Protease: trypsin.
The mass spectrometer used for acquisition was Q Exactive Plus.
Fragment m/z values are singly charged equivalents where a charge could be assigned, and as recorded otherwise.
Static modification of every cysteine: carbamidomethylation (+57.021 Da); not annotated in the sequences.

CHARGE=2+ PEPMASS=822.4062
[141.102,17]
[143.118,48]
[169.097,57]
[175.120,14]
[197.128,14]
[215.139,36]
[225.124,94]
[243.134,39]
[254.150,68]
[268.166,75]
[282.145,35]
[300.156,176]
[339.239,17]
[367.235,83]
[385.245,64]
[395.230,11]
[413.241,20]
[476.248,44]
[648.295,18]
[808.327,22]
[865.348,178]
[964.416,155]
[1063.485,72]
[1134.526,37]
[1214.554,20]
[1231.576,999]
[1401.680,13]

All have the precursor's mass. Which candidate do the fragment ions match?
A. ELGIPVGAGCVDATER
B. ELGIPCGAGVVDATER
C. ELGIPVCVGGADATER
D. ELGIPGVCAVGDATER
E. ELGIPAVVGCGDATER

E. Totals of matched b and y ions: 8 for A, 8 for B, 8 for C, 9 for D and 13 for E.

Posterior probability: 0.99
Assigned peaks:
| m/z | ion |
|---|---|
| 141.102 | int. PA-CO |
| 169.097 | int. PA |
| 175.120 | y1 |
| 215.139 | a2 |
| 225.124 | b2-H2O |
| 243.134 | b2 |
| 268.166 | int. GIP |
| 282.145 | b3-H2O |
| 300.156 | b3 |
| 367.235 | int. PAVV |
| 385.245 | a4 |
| 395.230 | b4-H2O |
| 413.241 | b4 |
| 476.248 | y4 |
| 648.295 | y6 |
| 808.327 | y7 |
| 865.348 | y8 |
| 964.416 | y9 |
| 1063.485 | y10 |
| 1134.526 | y11 |
| 1214.554 | y12-NH3 |
| 1231.576 | y12 |
| 1401.680 | y14 |